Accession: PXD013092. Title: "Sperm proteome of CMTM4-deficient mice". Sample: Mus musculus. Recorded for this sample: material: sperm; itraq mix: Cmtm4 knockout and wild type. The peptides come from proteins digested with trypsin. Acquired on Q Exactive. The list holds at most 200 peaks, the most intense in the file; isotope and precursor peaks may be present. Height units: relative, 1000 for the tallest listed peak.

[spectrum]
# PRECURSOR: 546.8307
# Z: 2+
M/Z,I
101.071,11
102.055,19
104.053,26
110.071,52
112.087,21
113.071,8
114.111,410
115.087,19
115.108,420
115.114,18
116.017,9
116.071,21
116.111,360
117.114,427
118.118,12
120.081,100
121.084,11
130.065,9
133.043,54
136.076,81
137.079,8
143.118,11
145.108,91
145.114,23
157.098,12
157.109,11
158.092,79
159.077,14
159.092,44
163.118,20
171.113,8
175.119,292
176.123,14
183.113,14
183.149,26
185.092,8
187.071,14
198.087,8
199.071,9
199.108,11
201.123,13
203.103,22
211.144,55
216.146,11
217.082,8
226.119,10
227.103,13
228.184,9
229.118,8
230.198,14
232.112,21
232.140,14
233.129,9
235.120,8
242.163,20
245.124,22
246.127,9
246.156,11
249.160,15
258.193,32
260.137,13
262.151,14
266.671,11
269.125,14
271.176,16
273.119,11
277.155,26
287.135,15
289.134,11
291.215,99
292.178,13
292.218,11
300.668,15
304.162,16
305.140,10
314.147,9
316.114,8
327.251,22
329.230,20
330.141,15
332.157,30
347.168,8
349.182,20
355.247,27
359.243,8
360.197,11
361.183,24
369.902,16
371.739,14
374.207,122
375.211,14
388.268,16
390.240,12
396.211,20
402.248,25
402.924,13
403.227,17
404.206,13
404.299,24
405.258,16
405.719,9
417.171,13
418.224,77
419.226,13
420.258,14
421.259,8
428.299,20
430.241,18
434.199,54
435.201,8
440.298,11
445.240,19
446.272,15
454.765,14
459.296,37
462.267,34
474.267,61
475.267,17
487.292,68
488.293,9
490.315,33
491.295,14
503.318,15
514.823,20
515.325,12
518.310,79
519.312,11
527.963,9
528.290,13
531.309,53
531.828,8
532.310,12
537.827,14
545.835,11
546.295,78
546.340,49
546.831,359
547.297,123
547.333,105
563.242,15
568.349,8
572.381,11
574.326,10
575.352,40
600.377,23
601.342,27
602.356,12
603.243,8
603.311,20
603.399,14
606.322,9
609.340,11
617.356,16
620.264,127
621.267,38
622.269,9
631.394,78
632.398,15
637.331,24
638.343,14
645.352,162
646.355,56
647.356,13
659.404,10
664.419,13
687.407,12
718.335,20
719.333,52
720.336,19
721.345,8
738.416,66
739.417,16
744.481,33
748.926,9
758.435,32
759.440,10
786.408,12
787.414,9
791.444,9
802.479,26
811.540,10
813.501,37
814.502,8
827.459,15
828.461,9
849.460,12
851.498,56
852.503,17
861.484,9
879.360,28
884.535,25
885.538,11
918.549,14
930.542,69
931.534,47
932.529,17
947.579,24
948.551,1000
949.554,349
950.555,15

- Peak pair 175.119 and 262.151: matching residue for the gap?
  The spacing comes out at 87.032. That corresponds to serine (S), residue mass 87.032.

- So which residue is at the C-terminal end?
  R (arginine).

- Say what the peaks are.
  y1 +R at 175.119, y2 +S at 262.151, y3 +S at 349.182, y4 +L at 462.267, y5 +I at 575.352, y6 +Y at 738.416, y7 +L at 851.498, b1 +(itraq4)-P at 242.163, b2 +L at 355.247, b3 +Y at 518.310, b4 +I at 631.394, b5 +L at 744.481, b7 +SS at 918.549, y1-H2O at 157.109, y1-NH3 at 158.092, y2-NH3 at 245.124, y3-NH3 at 332.157, y4-NH3 at 445.240, b6-H2O at 813.501, a2 at 327.251, a3 at 490.315, a4 at 603.399, prec-H2O++ at 537.827, prec++ at 546.831, internal-LYI at 390.240, imm R-NH3 at 112.087, imm Y at 136.076, intact tag at 145.108, reporter ion at 114.111, reporter ion at 115.108, reporter ion at 115.114, reporter ion at 116.111, reporter ion at 117.114, reporter ion M+1 at 118.118, imm Y M+1 at 137.079, y1 M+1 at 176.123, y2-NH3 M+1 at 246.127, b3 M+1 at 519.312, prec++ M+1 at 547.333, b4 M+1 at 632.398, y6 M+1 at 739.417, b6-H2O M+1 at 814.502, y7 M+1 at 852.503

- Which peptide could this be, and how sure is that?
  (itraq4)-PLYILSSR
Reliability: high